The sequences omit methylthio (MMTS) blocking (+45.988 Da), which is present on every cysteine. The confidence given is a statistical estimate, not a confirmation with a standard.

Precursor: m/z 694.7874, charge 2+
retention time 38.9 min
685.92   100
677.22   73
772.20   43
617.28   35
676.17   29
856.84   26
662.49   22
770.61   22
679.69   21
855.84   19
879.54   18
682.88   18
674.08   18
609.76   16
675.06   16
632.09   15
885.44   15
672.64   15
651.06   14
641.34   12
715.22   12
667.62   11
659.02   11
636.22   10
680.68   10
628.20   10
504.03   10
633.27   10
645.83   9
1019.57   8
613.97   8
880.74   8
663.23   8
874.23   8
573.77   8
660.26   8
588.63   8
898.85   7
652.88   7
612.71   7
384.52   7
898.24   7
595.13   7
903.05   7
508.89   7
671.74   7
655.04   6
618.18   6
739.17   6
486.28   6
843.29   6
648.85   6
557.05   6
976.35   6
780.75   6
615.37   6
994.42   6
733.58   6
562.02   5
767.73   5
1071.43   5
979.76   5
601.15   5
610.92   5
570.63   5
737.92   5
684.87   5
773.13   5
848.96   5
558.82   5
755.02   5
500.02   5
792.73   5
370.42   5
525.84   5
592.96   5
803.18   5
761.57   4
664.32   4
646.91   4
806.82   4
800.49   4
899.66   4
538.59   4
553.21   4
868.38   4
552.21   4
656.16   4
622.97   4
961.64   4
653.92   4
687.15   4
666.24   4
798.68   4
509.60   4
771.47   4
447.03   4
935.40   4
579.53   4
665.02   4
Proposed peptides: {"AVM[Oxidation]DALGSAM[Oxidation]CNK": "confident"}
Mods: oxidation on M3 and oxidation on M10
Chemical formula: C53H93N15O20S4
Error: -0.1 ppm
Explained intensity: 24%
Precursor neutral mass: 1387.560 Da
Annotation:
| m/z | ion |
|---|---|
| 609.76 | y11++ |
| 617.28 | b6 |
| 618.18 | b6 isotope |
| 628.20 | y5 |
| 685.92 | p-H2O++ |
| 715.22 | y6 |
| 772.20 | y7 |
| 773.13 | y7 isotope |
| 885.44 | y8 |
| 1071.43 | y10 |

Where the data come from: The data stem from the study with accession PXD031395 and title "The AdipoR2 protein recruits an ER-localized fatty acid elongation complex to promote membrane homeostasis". Organisms in this study: Caenorhabditis elegans and Homo sapiens. Sample conditions: material: whole worms; genotype: HA::PAQR-2 (endogenous tag); extract: anti-HA immunoprecipitate; method: Orbitrap Fusion, CID ion trap. Digestion protease: trypsin. Fragment ions were generated by CID. Fragments were measured at unit resolution, so match them within 0.5 m/z.